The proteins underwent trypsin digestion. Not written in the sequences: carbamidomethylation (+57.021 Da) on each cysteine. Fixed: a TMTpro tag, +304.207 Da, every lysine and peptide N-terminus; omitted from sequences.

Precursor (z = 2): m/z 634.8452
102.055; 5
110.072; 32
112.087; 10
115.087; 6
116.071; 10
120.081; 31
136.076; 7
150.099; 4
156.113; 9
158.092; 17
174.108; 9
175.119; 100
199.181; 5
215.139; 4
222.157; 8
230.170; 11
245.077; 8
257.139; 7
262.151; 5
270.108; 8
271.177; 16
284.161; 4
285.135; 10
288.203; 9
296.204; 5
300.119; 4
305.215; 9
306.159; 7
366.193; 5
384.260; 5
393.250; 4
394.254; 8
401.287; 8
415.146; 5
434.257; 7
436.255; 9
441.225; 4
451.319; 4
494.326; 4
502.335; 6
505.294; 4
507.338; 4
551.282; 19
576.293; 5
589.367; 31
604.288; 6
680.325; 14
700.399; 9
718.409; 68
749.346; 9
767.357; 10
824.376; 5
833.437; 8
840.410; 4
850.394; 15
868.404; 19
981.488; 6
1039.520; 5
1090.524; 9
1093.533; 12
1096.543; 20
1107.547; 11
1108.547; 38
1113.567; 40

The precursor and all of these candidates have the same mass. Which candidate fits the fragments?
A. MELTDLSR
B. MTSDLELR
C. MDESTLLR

C, which is MDESTLLR. Matched fragment ions of the b and y series: 4 for A, 5 for B and 13 for C.

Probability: 99%
Peak annotations: 175.119 y1, 718.409 y6, 589.367 y5, 551.282 b2, 868.404 b5, 158.092 y1-NH3, 271.177 y2-NH3, 850.394 b5-H2O, 680.325 b3, 767.357 b4, 112.087 immonium R-NH3, 436.255 b1, 288.203 y2, 305.215 whole tag, 749.346 b4-H2O, 700.399 y6-H2O, 245.077 int DE, 401.287 y3, 833.437 y7, 981.488 b6, 502.335 y4, 102.055 immonium E, 384.260 y3-NH3, 840.410 a5, 215.139 int TL